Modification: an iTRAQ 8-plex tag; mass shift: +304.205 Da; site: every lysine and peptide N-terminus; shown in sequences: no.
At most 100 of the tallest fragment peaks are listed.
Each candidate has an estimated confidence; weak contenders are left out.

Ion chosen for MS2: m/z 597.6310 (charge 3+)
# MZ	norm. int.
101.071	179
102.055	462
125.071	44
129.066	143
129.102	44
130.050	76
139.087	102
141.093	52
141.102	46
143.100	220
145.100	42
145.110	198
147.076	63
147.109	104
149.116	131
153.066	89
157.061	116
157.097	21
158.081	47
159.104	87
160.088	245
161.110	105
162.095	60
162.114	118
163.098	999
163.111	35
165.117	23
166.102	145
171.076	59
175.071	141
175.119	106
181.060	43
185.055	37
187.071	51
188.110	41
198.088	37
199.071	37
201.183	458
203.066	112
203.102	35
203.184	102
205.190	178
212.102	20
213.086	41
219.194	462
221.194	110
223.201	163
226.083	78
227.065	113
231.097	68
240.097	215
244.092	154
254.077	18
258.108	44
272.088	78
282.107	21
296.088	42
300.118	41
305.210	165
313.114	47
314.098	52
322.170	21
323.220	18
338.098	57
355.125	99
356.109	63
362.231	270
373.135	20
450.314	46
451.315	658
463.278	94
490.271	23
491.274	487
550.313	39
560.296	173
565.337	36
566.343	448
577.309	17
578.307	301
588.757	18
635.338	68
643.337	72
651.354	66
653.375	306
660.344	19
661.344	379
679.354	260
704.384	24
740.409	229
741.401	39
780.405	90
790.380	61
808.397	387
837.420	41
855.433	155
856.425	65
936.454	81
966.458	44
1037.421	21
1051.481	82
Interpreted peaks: 451.315 is y1+ +K | 566.343 is y2+ +D | 653.375 is y3+ +S | 740.409 is y4+ +S | 855.433 is y5+ +D | 362.231 is b1+ +G | 491.274 is b2+ +E | 578.307 is b3+ +S | 679.354 is b4+ +T | 808.397 is b5+ +E | 936.454 is b6+ +Q | 1051.481 is b7+ +D | 837.420 is y5-H2O+ | 966.458 is y6-NH3+ | 560.296 is b3-H2O+ | 661.344 is b4-H2O+ | 790.380 is b5-H2O+ | 463.278 is a2+ | 550.313 is a3+ | 780.405 is a5+ | 355.125 is int. EQD-H2O | 373.135 is int. EQD | 101.071 is immonium Q | 102.055 is immonium E | 305.210 is intact tag
Interpretation: GESTEQDSSDK - confident
Precursor error: -4.4 ppm | Explained intensity: 43% | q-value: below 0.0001 | Observed mass: 1789.871 Da | Order not shown by the fragments: none

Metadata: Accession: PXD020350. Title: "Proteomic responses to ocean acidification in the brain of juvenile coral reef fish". Species of origin: Acanthochromis polyacanthus. Whole brain proteins from AllPrep flow-through, acetone precipitated, urea lysis, trypsin digestion, Sep-Pak desalting, iTRAQ 8-plex labelling of pooled samples, SCX fractionation into 15 fractions, nanoLC-MS/MS on Q Exactive HF, positive mode, top-10 HCD, three technical replicates. Experimental condition: material: whole brain; time: juvenile, 5 weeks old; extract: protein, tryptic peptides, SCX fractionated; mixed channels: control and elevated CO2 (short-term, long-term, inter-generational) for sensitive and tolerant parental phenotypes. The proteins were cleaved with trypsin. Spectra from Q Exactive HF.